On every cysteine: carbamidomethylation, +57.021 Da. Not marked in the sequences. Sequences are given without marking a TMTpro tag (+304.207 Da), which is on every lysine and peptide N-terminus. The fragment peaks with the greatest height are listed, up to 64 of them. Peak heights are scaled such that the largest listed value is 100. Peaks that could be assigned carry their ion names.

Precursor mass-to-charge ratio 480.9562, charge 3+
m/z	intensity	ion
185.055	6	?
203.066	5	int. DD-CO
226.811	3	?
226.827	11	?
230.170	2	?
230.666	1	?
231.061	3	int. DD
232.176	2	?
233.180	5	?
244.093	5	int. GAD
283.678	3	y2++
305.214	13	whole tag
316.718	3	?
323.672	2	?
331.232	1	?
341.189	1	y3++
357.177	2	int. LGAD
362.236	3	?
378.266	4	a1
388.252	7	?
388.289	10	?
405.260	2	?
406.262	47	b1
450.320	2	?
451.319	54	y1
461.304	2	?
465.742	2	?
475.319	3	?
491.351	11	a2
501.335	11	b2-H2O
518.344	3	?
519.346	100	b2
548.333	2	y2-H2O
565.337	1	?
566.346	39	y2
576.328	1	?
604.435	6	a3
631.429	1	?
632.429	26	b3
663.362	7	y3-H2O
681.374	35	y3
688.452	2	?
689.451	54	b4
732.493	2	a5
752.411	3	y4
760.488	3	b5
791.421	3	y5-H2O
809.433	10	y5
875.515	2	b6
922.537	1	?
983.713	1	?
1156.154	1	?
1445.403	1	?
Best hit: TLLGADDK
Estimated confidence: almost certain, 99%
Mods: only the fixed ones; Formula: C51[13C]14H111N11[15N]4O20; Calculated monoisotopic mass: 1439.8481 Da; Bonds covered: 7 of 7; Measured neutral mass: 1439.847 Da

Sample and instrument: Proteolytic enzyme: trypsin. What were the spectra measured on? Orbitrap Fusion Lumos.